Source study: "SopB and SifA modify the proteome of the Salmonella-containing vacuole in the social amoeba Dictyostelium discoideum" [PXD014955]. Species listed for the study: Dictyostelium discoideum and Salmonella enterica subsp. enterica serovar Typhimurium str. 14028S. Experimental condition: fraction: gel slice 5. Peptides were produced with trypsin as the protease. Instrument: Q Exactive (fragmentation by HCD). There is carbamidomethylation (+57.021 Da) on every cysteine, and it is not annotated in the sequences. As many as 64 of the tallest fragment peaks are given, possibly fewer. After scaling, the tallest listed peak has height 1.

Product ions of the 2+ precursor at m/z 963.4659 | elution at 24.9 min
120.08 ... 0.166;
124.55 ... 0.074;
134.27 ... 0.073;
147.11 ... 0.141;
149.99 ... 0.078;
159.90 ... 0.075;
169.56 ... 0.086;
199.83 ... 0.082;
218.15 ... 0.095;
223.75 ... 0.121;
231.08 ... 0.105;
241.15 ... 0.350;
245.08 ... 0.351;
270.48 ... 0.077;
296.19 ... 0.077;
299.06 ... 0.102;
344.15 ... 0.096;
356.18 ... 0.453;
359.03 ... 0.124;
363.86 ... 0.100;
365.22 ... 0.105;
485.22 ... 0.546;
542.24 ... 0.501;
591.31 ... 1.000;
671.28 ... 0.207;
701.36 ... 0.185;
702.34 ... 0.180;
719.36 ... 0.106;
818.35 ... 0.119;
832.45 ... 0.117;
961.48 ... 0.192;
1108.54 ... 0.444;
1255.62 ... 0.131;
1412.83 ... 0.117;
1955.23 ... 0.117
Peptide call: [Formyl]-IVDEGEFFEIQPEFAK
Conf.: good, 90%
Could also be: none in contention
PTMs: formylation on the N-terminus
Mass error: +4.0 ppm
Intensity explained: 73%
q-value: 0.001
Source protein: Propionyl-CoA carboxylase beta chain, mitochondrial (pccB, Q8T131)
Organism: Dictyostelium discoideum
Order not fixed by the main ion series: I1-V2, P12-E13
Identified fragments:
147.11	y1
218.15	y2
365.22	y3
591.31	y5
719.36	y6
832.45	y7
961.48	y8
1255.62	y10
241.15	b2
356.18	b3
485.22	b4
542.24	b5
671.28	b6
818.35	b7
701.36	y6-H2O
702.34	y6-NH3
245.08	internal-DE
344.15	internal-VDE
120.08	immonium F